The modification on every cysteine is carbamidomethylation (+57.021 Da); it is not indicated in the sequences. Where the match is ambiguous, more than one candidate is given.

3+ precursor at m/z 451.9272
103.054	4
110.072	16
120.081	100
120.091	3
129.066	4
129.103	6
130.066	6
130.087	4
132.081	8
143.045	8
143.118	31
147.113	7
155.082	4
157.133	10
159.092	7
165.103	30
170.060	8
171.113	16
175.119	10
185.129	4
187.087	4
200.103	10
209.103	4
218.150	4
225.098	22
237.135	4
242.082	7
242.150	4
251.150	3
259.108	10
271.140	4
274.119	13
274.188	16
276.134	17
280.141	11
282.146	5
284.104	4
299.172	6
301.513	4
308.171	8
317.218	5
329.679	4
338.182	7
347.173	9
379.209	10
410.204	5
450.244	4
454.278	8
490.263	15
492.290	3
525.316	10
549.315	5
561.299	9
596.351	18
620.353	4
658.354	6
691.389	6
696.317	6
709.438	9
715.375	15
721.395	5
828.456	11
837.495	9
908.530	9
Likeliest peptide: FQAVAGALAAHVAK (99%)
Mods: none; Bonds covered: 11 of 13; Observed mass: 1352.760 Da; Order taken from the database: F1-Q2, G6-A7
Marked peaks:
H immonium: 110.072
F immonium: 120.081
y(1)-H2O: 129.103
y(1)-NH3: 130.087
y(1): 147.113
int(AGA): 200.103
y(2): 218.150
int(AVA): 242.150
b(2)-NH3: 259.108
b(2): 276.134
int(AAH): 280.141
int(QAV): 299.172
int(AHV): 308.171
y(3): 317.218
b(3): 347.173
int(AAHV): 379.209
y(4): 454.278
y(5): 525.316
y(6): 596.351
y(7): 709.438
y(9): 837.495
y(10): 908.530

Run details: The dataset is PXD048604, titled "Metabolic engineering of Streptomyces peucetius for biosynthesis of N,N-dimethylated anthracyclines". Species sampled: Streptomyces peucetius subsp. caesius. Enzyme used for proteolysis: trypsin. The measurements used Q Exactive HF as the mass spectrometer and HCD for fragmentation.